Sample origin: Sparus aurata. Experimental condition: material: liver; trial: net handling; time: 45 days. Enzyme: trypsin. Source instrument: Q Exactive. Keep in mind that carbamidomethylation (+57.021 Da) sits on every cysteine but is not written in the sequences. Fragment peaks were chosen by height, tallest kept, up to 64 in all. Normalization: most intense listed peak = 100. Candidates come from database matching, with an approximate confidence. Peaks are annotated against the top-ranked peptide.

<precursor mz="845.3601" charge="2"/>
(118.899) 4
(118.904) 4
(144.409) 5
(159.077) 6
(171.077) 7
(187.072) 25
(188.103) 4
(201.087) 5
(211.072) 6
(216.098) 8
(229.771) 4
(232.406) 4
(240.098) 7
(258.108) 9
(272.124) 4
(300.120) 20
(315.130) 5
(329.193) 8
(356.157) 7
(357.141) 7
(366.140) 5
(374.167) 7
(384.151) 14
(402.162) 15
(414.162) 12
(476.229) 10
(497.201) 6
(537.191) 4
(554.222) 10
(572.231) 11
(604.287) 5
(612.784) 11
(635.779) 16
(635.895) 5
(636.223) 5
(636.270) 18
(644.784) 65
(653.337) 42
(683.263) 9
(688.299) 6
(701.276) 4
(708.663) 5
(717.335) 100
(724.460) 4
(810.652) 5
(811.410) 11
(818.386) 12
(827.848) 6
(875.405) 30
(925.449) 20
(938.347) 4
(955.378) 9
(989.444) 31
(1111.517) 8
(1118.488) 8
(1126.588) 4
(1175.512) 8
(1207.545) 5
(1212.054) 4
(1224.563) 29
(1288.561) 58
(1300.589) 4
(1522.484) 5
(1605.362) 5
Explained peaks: a2 159.077, internal P(ox)G 171.077, b2 187.072, internal EA 201.087, internal AGS 216.098, b3-H2O 240.098, b3 258.108, internal GTP(ox) 272.124, internal P(ox)GE 300.120, b4 315.130, y3 329.193, a5 374.167, b5-H2O 384.151, b5 402.162, internal P(ox)GEN 414.162, y4 476.229, b6-H2O 497.201, b7-H2O 554.222, b7 572.231, y6 604.287, y13-CH4SO²⁺ 612.784, y13-H2O²⁺ 635.779, y13-NH3²⁺ 636.270, y13²⁺ 644.784, y7-CH4SO 653.337, b8-H2O 683.263, y14²⁺ 688.299, b8 701.276, y7 717.335, y9-CH4SO 811.410, y8 818.386, y9 875.405, y10-CH4SO 925.449, b11-H2O 955.378, y10 989.444, y12-CH4SO 1111.517, y11 1118.488, y12 1175.512, y13-CH4SO 1224.563, y13 1288.561
ID: GEAGSP(ox)GENGTP(ox)GAM(ox)GPR - 0.90
PTMs: oxidation on P6, oxidation on P12 and oxidation on M15
Molecular formula: C65H104N22O29S
Precursor mass error: -0.2 ppm
Explained intensity: 86%
Bonds covered: 13 of 17
Protein match: Collagen, type I, alpha 1a (col1a1a, A0A671YMN4)
Protein positions: 269-286
Organism: Sparus aurata
Residues whose order the peaks leave open: G1-E2, G13-A14, G16-R18